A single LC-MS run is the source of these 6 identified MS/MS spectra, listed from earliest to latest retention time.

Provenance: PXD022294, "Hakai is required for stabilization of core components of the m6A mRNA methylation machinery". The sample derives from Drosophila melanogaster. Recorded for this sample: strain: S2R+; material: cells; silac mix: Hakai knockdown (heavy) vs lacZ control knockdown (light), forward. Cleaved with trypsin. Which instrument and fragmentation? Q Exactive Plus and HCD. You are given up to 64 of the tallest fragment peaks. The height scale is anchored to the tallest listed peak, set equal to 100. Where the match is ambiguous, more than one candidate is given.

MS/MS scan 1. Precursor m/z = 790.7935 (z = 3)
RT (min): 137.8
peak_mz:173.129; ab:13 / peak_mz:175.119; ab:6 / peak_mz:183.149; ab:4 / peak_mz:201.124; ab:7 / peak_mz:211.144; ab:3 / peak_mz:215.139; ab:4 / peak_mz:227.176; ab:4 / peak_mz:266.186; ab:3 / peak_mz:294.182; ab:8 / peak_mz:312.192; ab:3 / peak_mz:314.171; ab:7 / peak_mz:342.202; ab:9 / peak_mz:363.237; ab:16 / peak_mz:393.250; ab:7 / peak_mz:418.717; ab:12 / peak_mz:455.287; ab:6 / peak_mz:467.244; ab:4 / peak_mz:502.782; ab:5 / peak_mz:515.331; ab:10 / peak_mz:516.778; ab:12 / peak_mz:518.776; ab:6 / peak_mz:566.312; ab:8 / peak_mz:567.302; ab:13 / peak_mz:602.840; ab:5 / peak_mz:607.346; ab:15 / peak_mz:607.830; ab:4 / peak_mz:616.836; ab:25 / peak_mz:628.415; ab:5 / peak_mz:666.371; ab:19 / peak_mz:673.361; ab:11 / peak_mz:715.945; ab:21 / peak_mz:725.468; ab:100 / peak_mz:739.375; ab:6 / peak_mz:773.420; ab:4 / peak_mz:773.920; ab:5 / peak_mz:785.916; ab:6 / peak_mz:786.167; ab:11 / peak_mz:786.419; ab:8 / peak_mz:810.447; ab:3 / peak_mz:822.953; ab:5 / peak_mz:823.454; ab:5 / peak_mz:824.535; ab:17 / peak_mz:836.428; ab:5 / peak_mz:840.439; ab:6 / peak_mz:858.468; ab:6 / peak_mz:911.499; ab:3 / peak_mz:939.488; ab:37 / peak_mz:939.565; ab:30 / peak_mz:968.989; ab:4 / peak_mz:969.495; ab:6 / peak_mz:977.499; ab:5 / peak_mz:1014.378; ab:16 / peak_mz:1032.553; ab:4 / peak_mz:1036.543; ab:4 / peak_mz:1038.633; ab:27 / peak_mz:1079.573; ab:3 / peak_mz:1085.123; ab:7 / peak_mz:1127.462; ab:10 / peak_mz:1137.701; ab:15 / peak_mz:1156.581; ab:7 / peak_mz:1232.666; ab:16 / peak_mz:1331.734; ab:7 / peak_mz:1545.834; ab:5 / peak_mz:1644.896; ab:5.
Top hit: SLPLRDQEPPVVVDVPLGVIAR isolated at M+1
P(correct): 99%
Other contenders: none
Species: Drosophila melanogaster
Peak assignments: 175.12 (y1+ +R); 515.33 (y5+); 628.42 (y6+ +L); 725.47 (y7+ +P); 363.24 (y7++); 824.54 (y8+ +V); 939.57 (y9+ +D); 1038.63 (y10+ +V); 1137.70 (y11+ +V); 715.95 (y14++ +PPV); 1085.12 (y20++); 201.12 (b2+ +SL); 810.45 (b7+); 939.49 (b8+ +E); 1036.54 (b9+ +P); 518.78 (b9++); 567.30 (b10++ +P); 1232.67 (b11+ +V); 616.84 (b11++); 1331.73 (b12+ +V); 666.37 (b12++); 1545.83 (b14+ +VD); 773.42 (b14++); 1644.90 (b15+ +V); 822.95 (b15++); 393.25 (b4-H2O+); 607.83 (b11-H2O++); 173.13 (a2+); 911.50 (a8+); 183.15 (int LP-CO); 211.14 (int LP); 294.18 (int PPV); 314.17 (int VVD); 607.35 (int PPVVVD); 739.38 (int PLRDQE); 773.92 (b14++ isotope); 823.45 (b15++ isotope)

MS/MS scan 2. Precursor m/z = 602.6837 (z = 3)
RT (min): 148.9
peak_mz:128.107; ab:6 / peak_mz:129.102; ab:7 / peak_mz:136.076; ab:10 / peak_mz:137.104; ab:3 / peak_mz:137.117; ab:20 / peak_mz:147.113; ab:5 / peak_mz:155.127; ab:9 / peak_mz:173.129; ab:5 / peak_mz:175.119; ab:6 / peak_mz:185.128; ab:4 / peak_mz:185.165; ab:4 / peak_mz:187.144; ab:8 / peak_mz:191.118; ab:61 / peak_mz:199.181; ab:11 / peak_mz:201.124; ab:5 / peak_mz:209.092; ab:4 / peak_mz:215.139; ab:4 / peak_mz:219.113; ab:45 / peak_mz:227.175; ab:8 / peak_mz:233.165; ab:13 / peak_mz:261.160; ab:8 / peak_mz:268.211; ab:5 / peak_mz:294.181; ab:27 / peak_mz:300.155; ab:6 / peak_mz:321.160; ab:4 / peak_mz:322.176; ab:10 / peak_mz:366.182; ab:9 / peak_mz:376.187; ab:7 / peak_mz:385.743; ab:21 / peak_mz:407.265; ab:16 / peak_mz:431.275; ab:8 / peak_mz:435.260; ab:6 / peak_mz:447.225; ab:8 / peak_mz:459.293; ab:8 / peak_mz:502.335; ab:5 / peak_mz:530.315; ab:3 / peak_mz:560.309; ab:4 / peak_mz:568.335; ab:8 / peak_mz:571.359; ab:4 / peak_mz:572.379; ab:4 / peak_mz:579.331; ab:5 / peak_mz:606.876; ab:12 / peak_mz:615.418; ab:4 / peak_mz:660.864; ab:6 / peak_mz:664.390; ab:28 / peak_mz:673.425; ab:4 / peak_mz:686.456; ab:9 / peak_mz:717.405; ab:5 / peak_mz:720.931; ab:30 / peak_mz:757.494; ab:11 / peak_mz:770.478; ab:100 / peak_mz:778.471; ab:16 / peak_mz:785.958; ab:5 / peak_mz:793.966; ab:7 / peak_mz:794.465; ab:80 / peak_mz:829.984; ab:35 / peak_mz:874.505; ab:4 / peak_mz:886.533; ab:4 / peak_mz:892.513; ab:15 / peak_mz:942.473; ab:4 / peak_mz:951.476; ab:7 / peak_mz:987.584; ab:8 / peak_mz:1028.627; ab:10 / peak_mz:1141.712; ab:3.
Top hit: FAFLDALK[+8.0142]NPLHYLK[+8.0142]
P(correct): 99%
Other contenders: none
Species: Drosophila melanogaster
Peak assignments: 155.13 (y1+ +K[+8.0142]); 268.21 (y2+ +L); 431.28 (y3+ +Y); 568.34 (y4+ +H); 778.47 (y6+ +PL); 892.51 (y7+ +N); 1028.63 (y8+ +K[+8.0142]); 1141.71 (y9+ +L); 571.36 (y9++); 606.88 (y10++ +A); 664.39 (y11++ +D); 720.93 (y12++ +L); 794.47 (y13++ +F); 829.98 (y14++ +A); 219.11 (b2+ +FA); 366.18 (b3+ +F); 137.12 (y1-H2O+); 785.96 (y13-NH3++); 191.12 (a2+); 185.13 (int AL); 233.17 (int FL-CO); 261.16 (int FL); 300.16 (int LDA); 376.19 (int FLD); 447.23 (int AFLD); 136.08 (imm Y)

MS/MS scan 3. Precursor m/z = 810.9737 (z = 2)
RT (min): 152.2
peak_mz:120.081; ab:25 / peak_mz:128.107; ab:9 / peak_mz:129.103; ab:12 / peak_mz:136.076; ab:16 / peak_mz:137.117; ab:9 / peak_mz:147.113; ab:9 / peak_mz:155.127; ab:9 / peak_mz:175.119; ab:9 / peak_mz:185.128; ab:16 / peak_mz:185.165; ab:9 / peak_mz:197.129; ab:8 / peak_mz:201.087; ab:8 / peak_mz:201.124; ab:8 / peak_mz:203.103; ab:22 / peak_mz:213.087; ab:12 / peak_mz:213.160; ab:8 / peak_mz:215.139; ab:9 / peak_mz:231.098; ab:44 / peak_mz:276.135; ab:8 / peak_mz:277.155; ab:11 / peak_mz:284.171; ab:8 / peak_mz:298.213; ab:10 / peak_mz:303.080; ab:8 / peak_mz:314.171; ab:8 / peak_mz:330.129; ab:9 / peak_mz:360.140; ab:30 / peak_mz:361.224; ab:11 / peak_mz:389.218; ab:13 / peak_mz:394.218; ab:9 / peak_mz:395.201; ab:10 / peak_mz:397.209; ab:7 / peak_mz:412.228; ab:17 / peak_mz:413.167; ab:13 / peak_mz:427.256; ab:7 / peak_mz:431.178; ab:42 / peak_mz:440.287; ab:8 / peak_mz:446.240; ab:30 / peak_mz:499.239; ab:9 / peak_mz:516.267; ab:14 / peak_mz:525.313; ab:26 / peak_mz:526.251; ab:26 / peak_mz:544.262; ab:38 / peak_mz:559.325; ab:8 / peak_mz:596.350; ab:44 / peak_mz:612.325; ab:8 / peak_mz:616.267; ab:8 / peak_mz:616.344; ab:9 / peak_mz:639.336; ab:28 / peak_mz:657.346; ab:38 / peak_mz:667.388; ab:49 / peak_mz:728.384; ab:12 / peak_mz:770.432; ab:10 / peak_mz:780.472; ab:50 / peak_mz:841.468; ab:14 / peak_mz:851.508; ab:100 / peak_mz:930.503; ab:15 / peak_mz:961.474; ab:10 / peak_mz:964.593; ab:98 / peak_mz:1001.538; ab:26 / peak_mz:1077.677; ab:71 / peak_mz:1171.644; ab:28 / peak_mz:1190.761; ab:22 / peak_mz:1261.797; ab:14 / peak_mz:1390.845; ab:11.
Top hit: TEEALLIALAALQEK[+8.0142]
P(correct): 99%
Other contenders: none
Species: Drosophila melanogaster
Peak assignments: 155.13 (y1+ +K[+8.0142]); 284.17 (y2+ +E); 412.23 (y3+ +Q); 525.31 (y4+ +L); 596.35 (y5+ +A); 667.39 (y6+ +A); 780.47 (y7+ +L); 851.51 (y8+ +A); 964.59 (y9+ +I); 1077.68 (y10+ +L); 1190.76 (y11+ +L); 1261.80 (y12+ +A); 1390.85 (y13+ +E); 231.10 (b2+ +TE); 360.14 (b3+ +E); 431.18 (b4+ +A); 544.26 (b5+ +L); 657.35 (b6+ +L); 770.43 (b7+ +I); 841.47 (b8+ +A); 137.12 (y1-H2O+); 394.22 (y3-H2O+); 395.20 (y3-NH3+); 213.09 (b2-H2O+); 413.17 (b4-H2O+); 526.25 (b5-H2O+); 639.34 (b6-H2O+); 203.10 (a2+); 516.27 (a5+); 185.13 (int AL); 201.09 (int EA); 298.21 (int ALL); 314.17 (int EAL); 330.13 (int EEA); 427.26 (int EALL)

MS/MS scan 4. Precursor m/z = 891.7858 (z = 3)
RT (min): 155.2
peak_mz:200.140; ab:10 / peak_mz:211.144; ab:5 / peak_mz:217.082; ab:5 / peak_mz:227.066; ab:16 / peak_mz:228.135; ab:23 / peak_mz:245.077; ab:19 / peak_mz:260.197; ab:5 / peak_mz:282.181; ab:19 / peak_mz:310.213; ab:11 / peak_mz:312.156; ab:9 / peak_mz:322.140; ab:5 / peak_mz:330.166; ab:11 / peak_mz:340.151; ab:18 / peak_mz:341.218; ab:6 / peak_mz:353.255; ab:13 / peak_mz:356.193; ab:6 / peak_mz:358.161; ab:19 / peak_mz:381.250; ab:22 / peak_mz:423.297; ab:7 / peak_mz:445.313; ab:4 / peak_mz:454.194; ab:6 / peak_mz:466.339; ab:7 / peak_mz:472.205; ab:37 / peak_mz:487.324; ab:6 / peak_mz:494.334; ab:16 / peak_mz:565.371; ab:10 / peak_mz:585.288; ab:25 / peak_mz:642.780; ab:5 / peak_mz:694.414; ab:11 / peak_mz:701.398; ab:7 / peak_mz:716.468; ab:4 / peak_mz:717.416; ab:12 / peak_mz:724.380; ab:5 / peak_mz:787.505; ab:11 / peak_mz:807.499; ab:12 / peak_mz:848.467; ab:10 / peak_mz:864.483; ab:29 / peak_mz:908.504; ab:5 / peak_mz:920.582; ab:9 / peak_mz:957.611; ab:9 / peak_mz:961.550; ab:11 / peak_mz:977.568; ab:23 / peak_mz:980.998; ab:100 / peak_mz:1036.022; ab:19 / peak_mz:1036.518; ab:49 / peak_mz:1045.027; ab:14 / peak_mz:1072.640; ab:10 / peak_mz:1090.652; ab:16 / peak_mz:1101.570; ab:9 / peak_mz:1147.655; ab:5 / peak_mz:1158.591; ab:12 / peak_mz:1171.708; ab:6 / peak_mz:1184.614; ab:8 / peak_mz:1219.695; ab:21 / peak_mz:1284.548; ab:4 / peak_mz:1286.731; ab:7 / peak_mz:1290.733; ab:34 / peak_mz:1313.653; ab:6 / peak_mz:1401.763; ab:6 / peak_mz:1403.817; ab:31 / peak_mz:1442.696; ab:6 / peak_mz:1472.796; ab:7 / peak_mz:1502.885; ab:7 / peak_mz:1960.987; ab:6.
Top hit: [+42.0106]-DSINIQPDEFADDVDAVASALGLKK
P(correct): 85%
Other contenders: none
Species: Drosophila melanogaster
Peak assignments: 445.31 (y4+); 716.47 (y7+ +SAL); 787.51 (y8+ +A); 957.61 (y10+ +AV); 1072.64 (y11+ +D); 1171.71 (y12+ +V); 1286.73 (y13+ +D); 1401.76 (y14+ +D); 1472.80 (y15+ +A); 1960.99 (y19+); 981.00 (y19++); 1045.03 (y20++ +Q); 1101.57 (y21++ +I); 1158.59 (y22++ +N); 245.08 (b2+ +[+42.0106]-DS); 358.16 (b3+ +I); 472.21 (b4+ +N); 585.29 (b5+ +I); 1036.02 (y20-H2O++); 1036.52 (y20-NH3++); 227.07 (b2-H2O+); 340.15 (b3-H2O+); 454.19 (b4-H2O+); 217.08 (a2+); 330.17 (a3+); 200.14 (int IN-CO); 228.14 (int IN); 341.22 (int INI); 356.19 (int NIQ)

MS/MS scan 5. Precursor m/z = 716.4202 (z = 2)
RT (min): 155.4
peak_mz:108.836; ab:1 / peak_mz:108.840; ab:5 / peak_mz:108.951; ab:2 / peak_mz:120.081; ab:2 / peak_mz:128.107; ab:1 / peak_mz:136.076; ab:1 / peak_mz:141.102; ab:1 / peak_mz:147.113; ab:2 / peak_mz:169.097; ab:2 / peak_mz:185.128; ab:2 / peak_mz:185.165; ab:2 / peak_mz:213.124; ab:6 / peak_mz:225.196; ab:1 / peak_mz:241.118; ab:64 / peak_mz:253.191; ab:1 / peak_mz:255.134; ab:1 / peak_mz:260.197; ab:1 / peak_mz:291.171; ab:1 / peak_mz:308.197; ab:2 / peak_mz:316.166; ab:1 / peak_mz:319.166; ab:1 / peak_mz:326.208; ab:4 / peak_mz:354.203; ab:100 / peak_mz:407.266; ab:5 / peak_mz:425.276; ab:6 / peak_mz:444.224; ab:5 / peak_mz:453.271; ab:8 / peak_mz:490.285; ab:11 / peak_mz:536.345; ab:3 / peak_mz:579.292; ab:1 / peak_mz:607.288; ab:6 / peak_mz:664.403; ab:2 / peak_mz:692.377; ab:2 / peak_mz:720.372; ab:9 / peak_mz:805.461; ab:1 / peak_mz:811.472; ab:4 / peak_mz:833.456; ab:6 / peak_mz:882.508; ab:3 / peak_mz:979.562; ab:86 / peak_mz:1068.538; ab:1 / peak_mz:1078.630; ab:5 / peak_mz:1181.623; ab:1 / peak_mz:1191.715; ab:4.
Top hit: [+26.0157]-VDLVPAFQYLLK
P(correct): 85%
Other contenders: none
Species: Drosophila melanogaster
Peak assignments: 147.11 (y1+ +K); 260.20 (y2+ +L); 536.35 (y4+ +YL); 664.40 (y5+ +Q); 811.47 (y6+ +F); 882.51 (y7+ +A); 979.56 (y8+ +P); 490.29 (y8++); 1078.63 (y9+ +V); 1191.72 (y10+ +L); 241.12 (b2+ +[+26.0157]-VD); 354.20 (b3+ +L); 453.27 (b4+ +V); 213.12 (a2+); 326.21 (a3+); 425.28 (a4+); 141.10 (int PA-CO); 169.10 (int PA); 316.17 (int PAF); 444.22 (int PAFQ); 607.29 (int PAFQY); 720.37 (int PAFQYL); 120.08 (imm F); 136.08 (imm Y)

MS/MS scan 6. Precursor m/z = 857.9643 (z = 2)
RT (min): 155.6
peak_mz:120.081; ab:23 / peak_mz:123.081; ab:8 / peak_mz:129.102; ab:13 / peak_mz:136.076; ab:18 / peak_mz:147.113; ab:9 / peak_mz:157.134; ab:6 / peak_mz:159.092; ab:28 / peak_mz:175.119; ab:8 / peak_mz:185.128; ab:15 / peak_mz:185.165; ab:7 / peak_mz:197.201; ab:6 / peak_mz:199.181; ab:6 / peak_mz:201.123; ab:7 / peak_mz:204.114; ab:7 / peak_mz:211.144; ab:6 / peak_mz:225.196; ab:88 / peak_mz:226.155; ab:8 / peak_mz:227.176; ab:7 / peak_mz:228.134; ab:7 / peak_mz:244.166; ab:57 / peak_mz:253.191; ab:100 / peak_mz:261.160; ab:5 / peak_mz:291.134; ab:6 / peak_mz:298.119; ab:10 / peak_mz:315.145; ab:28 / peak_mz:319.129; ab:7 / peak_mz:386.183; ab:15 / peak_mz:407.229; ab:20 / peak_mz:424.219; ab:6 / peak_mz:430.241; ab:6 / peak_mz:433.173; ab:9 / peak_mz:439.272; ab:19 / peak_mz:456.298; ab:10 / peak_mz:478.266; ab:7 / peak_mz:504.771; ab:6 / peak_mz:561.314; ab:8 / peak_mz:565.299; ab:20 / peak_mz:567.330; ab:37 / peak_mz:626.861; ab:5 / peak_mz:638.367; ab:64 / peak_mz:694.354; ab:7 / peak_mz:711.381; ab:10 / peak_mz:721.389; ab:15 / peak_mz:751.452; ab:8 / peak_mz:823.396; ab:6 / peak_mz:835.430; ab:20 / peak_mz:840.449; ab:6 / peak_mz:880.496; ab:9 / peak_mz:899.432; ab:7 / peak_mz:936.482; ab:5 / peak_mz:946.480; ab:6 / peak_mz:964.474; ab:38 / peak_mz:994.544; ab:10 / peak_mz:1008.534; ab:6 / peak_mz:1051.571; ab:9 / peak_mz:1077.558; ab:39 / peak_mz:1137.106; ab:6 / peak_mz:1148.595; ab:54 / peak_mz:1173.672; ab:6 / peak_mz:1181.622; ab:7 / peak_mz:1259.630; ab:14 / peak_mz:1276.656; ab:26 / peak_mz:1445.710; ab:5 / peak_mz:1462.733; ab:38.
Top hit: [+26.0157]-ILWQALENGVSAYPK
P(correct): 85%
Other contenders: none
Species: Drosophila melanogaster
Peak assignments: 147.11 (y1+ +K); 244.17 (y2+ +P); 407.23 (y3+ +Y); 478.27 (y4+ +A); 565.30 (y5+ +S); 721.39 (y7+ +GV); 835.43 (y8+ +N); 964.47 (y9+ +E); 1077.56 (y10+ +L); 1148.60 (y11+ +A); 1276.66 (y12+ +Q); 1462.73 (y13+ +W); 253.19 (b2+ +[+26.0157]-IL); 439.27 (b3+ +W); 567.33 (b4+ +Q); 638.37 (b5+ +A); 751.45 (b6+ +L); 880.50 (b7+ +E); 994.54 (b8+ +N); 129.10 (y1-H2O+); 226.16 (y2-H2O+); 1259.63 (y12-NH3+); 1445.71 (y13-NH3+); 225.20 (a2+); 157.13 (int AL-CO); 185.13 (int AL); 315.15 (int WQ); 386.18 (int WQA); 136.08 (imm Y); 159.09 (imm W)